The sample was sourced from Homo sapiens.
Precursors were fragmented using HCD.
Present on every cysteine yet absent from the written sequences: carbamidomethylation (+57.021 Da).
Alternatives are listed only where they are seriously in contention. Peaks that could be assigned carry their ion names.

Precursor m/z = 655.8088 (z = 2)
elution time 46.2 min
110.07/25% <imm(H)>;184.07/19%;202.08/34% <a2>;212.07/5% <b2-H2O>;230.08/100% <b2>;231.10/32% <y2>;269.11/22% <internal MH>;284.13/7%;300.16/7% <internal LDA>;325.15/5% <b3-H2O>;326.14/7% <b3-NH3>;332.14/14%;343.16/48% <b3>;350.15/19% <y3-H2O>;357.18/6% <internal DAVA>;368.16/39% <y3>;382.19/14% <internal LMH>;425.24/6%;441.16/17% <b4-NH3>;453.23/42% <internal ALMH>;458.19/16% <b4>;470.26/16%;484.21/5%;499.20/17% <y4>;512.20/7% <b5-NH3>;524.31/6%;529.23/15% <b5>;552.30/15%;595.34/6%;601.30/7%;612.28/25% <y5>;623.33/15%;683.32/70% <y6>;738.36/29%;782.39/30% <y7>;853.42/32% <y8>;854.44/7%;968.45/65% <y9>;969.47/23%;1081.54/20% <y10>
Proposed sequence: NDLDAVALMHPD, 99%
Mods: none; Chemical formula: C55H87N15O20S; Calculated mass: 1309.5973 Da; Precursor mass error: +4.4 ppm; Share of listed intensity explained: 80%; Species: Homo sapiens; Observed mass: 1309.603 Da